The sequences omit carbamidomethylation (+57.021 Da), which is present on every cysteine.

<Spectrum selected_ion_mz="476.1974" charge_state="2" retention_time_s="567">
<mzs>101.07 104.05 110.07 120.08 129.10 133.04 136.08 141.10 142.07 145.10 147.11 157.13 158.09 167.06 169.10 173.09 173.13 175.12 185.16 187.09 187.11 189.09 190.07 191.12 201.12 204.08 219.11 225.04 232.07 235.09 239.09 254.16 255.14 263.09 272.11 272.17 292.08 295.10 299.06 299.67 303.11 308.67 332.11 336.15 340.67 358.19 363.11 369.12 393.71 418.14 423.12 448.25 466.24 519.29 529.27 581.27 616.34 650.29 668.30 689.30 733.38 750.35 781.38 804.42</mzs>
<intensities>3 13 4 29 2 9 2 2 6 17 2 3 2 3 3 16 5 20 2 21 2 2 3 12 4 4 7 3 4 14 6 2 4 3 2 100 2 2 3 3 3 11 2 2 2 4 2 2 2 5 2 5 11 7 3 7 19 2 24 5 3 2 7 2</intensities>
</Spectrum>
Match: MMCAADPR, 90%
Modified residues: only the fixed ones
Chemical formula: C36H62N12O12S3
Calculated mass: 950.3772 Da
Error: +3.2 ppm
Share of listed intensity explained: 39%
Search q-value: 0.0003
Source protein: Tubulin beta-1/beta-2 chain (TUBB1, P04690)
Position in protein: 299-306
Neutral mass: 950.380 Da
Residues whose order the peaks leave open: A4-D6
Fragment ions:
* 104.05 = M immonium
* 133.04 = C(cam) immonium
* 158.09 = y1-NH3
* 175.12 = y1
* 235.09 = a2
* 254.16 = y2-H2O
* 255.14 = y2-NH3
* 263.09 = b2
* 272.17 = y2
* 303.11 = CAA internal
* 363.11 = MCA internal
* 418.14 = CAAD internal
* 423.12 = b3
* 529.27 = y5
* 689.30 = y6

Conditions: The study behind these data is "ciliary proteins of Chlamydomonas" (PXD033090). This one is from Chlamydomonas reinhardtii. Recorded for this sample: strain: 21gr (CC-1690, mt+); genotype: wild type; material: cilia. Cleavage enzyme: trypsin. Which instrument and fragmentation? Q Exactive HF and HCD.